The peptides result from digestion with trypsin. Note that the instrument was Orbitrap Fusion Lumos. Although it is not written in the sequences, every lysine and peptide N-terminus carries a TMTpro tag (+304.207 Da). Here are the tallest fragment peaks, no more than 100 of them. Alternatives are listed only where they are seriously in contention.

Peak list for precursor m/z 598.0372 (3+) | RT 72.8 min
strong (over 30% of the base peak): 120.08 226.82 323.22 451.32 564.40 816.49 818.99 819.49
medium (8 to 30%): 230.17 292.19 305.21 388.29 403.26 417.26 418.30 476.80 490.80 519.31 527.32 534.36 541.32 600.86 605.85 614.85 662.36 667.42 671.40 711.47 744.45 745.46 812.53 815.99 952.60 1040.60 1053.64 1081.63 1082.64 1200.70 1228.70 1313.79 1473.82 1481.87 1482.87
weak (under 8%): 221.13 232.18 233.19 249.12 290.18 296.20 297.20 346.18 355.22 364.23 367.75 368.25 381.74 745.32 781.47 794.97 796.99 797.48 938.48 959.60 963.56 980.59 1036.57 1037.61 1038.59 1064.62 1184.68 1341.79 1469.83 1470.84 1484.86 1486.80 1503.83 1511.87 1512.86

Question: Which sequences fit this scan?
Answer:
* RVTTAFTFIK | almost certain, 99%

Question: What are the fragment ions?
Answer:
451.32 → y1+
564.40 → y2+
711.47 → y3+
812.53 → y4+
959.60 → y5+
381.74 → b4++
417.26 → b5++
980.59 → b6+
490.80 → b6++
1081.63 → b7+
541.32 → b7++
1228.70 → b8+
614.85 → b8++
1341.79 → b9+
671.40 → b9++
1313.79 → y9-H2O+
745.46 → b4-NH3+
816.49 → b5-NH3+
963.56 → b6-NH3+
1064.62 → b7-NH3+
605.85 → b8-H2O++
1053.64 → a7+
1200.70 → a8+
221.13 → int. FT-CO
249.12 → int. FT
120.08 → imm(F)
305.21 → tag ion

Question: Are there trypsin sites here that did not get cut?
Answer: 1 skipped, after R1.

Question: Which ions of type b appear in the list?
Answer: b4, b5, b6, b7, b8 and b9.

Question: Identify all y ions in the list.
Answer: y1, y2, y3, y4 and y5.

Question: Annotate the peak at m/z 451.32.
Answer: The ion observed at m/z 451.32 is y1+. It represents the last residue (K), charge 1+.